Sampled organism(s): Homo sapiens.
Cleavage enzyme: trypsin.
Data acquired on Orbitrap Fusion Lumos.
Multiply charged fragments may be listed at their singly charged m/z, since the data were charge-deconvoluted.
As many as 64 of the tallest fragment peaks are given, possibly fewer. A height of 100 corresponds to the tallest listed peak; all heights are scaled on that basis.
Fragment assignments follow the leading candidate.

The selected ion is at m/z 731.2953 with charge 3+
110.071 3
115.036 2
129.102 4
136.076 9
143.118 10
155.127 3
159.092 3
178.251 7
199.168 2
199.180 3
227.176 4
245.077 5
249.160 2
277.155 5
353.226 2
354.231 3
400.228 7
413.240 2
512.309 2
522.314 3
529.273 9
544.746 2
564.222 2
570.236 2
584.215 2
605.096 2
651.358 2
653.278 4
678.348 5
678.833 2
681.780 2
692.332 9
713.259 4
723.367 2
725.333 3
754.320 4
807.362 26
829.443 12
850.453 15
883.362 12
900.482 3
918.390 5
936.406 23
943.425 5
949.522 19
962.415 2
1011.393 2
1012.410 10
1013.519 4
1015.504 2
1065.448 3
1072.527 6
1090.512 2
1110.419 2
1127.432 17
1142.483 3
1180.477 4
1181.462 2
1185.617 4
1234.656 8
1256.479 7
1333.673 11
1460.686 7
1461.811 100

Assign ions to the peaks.
y7+ 807.362
y8+ 936.406
b10+ 1127.432
b8+ 883.362
b9+ 1012.410
a2+ 143.118
immonium Y 136.076
y5+ 529.273
y6+ 692.332
y4+ 400.228
b11+ 1256.479
y8-H2O+ 918.390
b7+ 754.320
y10+ 1180.477
immonium H 110.071
y1+ 155.127
y9+ 1065.448
y17++ 1011.393
b10++ 564.222

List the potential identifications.
1) GLGEHEMEEDEEDYESSAK(+8) 0.99

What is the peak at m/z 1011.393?
Peak m/z 1011.393 -> y17++: the last 17 residues (GEHEMEEDEEDYESSAK), charge 2+.

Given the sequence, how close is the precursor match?
A theoretical m/z of 731.2948 puts the error at +0.6 ppm.

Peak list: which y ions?
y1, y4, y5, y6, y7, y8, y9, y10 and y17.

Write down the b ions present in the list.
b7, b8, b9, b10 and b11.